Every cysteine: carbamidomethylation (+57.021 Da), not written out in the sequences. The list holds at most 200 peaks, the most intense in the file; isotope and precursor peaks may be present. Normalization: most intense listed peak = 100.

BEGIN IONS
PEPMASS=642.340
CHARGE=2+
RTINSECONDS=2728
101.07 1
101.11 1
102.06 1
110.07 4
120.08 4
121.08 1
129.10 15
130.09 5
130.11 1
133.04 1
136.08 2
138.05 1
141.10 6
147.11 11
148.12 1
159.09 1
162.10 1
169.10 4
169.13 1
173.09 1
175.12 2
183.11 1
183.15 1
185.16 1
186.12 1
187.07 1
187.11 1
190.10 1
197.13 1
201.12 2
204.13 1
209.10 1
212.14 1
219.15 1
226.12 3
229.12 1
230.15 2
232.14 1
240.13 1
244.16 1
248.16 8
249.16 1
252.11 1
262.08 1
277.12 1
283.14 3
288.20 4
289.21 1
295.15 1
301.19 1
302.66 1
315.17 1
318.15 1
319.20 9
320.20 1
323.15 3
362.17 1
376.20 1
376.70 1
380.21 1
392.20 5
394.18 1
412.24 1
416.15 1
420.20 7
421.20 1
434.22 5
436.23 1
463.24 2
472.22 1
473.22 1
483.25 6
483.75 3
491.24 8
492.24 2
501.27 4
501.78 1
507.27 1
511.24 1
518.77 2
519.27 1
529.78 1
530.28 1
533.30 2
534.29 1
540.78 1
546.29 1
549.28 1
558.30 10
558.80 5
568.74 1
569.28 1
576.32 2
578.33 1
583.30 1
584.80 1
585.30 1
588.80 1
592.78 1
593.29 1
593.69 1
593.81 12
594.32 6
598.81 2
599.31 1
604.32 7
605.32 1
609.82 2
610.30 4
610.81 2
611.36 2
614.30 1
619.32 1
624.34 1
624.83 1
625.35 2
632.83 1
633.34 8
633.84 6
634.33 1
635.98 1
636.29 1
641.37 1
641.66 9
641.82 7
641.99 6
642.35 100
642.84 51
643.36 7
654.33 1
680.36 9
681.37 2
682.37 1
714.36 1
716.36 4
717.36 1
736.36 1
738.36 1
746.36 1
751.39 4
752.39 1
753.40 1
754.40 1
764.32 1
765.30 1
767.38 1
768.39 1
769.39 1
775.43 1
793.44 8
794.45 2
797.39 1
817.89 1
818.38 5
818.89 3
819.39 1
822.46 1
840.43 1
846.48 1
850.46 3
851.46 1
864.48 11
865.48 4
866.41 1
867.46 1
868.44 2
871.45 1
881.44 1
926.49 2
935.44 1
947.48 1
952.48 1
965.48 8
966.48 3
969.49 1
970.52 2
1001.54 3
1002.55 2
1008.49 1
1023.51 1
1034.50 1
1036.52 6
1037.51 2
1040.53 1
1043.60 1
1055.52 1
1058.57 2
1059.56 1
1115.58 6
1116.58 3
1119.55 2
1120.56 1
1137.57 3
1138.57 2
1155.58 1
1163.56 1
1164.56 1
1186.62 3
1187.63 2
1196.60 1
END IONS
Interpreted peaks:
y1 +K	147.11
y2 +T	248.16
y3 +A	319.20
y4 +D	434.22
y5 +V	533.30
y6 +F	680.36
y7 +I	793.44
y8 +A	864.48
y9 +H	1001.54
y9++	501.27
y10 +G	1058.57
y10++	529.78
y11 +G	1115.58
y11++	558.30
y12 +A	1186.62
y12++	593.81
b2 +PA	169.10
b3 +G	226.12
b4 +G	283.14
b5 +H	420.20
b6 +A	491.24
b7 +I	604.32
b7++	302.66
b8 +F	751.39
b8++	376.20
b9 +V	850.46
b10 +D	965.48
b10++	483.25
b11 +A	1036.52
b11++	518.77
b12 +T	1137.57
b12++	569.28
y1-H2O	129.10
y1-NH3	130.09
y2-H2O	230.15
y3-H2O	301.19
y7-H2O	775.43
y8-H2O	846.48
y11-H2O++	549.28
b6-H2O	473.22
b10-H2O	947.48
b12-H2O	1119.55
a2	141.10
a5	392.20
a6	463.24
a7	576.32
precursor-H2O++	633.34
internal AT	173.09
internal DA	187.07
internal HA	209.10
internal GGH	252.11
internal AGGH	323.15
internal FVD	362.17
imm(K)	101.11
imm(H)	110.07
imm(F)	120.08
imm(F) 13C	121.08
y1-H2O 13C	130.11
y1 13C	148.12
y2 13C	249.16
y3 13C	320.20
b8++ 13C	376.70
b5 13C	421.20
b10++ 13C	483.75
b6 13C	492.24
y9++ 13C	501.78
b11++ 13C	519.27
y10++ 13C	530.28
y11++ 13C	558.80
y12++ 13C	594.32
b7 13C	605.32
precursor-H2O++ 13C	633.84
y6 13C	681.37
b8 13C	752.39
y7 13C	794.45
b9 13C	851.46
y8 13C	865.48
b10 13C	966.48
y9 13C	1002.55
y11 13C	1116.58
b12-H2O 13C	1120.56
y12 13C	1187.63
Match: PAGGHAIFVDATK
Chance of being right: 99%
Monoisotopic mass: 1282.6670 Da | Share of listed intensity explained: 49% | Backbone bonds with an ion: 12 of 12 | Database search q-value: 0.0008 | Precursor neutral mass: 1282.665 Da | Stretches of unproven order: none

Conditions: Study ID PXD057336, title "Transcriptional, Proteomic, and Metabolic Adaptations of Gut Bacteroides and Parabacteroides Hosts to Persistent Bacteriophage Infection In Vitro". The peptides come from proteins digested with trypsin. The mass spectrometer used was Orbitrap Exploris 480, with HCD as the fragmentation method.